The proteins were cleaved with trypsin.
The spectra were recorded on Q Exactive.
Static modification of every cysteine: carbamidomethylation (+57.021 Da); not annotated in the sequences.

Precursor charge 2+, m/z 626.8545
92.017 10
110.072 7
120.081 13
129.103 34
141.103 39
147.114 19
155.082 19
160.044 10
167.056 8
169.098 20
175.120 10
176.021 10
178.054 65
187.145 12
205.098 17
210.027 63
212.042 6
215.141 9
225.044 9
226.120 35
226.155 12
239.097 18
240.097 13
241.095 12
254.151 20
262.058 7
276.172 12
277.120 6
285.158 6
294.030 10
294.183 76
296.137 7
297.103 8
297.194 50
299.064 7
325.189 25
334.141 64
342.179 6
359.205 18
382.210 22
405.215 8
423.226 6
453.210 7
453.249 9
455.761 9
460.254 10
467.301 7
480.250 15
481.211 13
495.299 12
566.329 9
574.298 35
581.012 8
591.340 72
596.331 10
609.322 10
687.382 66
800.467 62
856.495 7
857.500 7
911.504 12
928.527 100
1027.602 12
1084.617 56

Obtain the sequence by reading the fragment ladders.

The neutral mass is 1251.694 Da for the 2+ precursor at m/z 626.8545.

y series (read from the C-terminus; start 19.018, water plus a proton):
y1 175.120: +156.102 = R
y3 359.205: +184.085 = possibly P + S
y4 460.254: +101.049 = T
y5 574.298: +114.044 = N
y6 687.382: +113.084 = L/I
y7 800.467: +113.085 = L/I
y8 928.527: +128.060 = Q
y9 1027.602: +99.075 = V
y10 1084.617: +57.015 = G
Between the last y ion and the whole peptide (MH+): 168.08 = possibly A + P

b ions read from the N-terminal end; the starting point is a proton (1.007):
b2 169.098: +168.091 = possibly A + P
b3 226.120: +57.022 = G
b4 325.189: +99.069 = V
b5 453.249: +128.060 = Q
b6 566.329: +113.080 = L/I

Putting the steps together: (168.091 Da)GVQLLNT(184.085 Da)R. This is not a full sequence. Read L as L or I.

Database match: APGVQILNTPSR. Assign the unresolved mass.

168.091 = AP (calculated 168.090)
184.085 = PS (calculated 184.085)
Its calculated mass is 1251.694 Da, and the precursor gives 1251.694.

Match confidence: 0.99
Identified fragments: 141.103 a(2) | 155.082 int(PG) | 169.098 b(2) | 175.120 y(1) | 226.120 b(3) | 254.151 int(PGV) | 285.158 int(GVQ) | 297.194 a(4) | 325.189 b(4) | 342.179 y(3)-NH3 | 359.205 y(3) | 382.210 int(PGVQ) | 453.249 b(5) | 455.761 y(8)-H2O(2+) | 460.254 y(4) | 495.299 int(PGVQI) | 566.329 b(6) | 574.298 y(5) | 591.340 y(11)(2+) | 687.382 y(6) | 800.467 y(7) | 911.504 y(8)-NH3 | 928.527 y(8) | 1027.602 y(9) | 1084.617 y(10)